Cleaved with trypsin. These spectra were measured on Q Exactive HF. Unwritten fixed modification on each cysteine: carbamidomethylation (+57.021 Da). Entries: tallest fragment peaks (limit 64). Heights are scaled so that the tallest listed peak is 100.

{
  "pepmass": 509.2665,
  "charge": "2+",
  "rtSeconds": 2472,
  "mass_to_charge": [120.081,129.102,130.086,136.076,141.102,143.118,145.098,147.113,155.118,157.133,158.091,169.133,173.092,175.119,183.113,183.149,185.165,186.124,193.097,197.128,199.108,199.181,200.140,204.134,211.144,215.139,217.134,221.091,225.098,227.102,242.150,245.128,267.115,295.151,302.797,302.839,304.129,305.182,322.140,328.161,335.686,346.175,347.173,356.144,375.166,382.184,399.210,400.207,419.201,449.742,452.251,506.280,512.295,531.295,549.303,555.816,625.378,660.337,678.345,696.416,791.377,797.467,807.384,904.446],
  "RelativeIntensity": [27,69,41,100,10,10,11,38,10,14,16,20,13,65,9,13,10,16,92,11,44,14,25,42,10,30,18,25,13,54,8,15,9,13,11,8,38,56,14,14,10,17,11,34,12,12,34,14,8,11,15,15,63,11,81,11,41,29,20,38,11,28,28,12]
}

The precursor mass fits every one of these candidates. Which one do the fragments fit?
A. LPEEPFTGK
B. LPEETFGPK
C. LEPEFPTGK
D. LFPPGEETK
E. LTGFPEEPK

LPEEPFTGK, choice A. b and y ion matches: 9 for A, 6 for B, 6 for C, 3 for D and 3 for E.

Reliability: very strong
Annotation: 120.081 (immonium F) | 129.102 (y(1)-H2O) | 130.086 (y(1)-NH3) | 147.113 (y(1)) | 183.149 (a(2)) | 186.124 (y(2)-H2O) | 204.134 (y(2)) | 211.144 (b(2)) | 305.182 (y(3)) | 346.175 (internal PFT) | 356.144 (internal PEE) | 452.251 (y(4)) | 531.295 (y(5)-H2O) | 549.303 (y(5)) | 660.337 (y(6)-H2O) | 678.345 (y(6)) | 807.384 (y(7)) | 904.446 (y(8))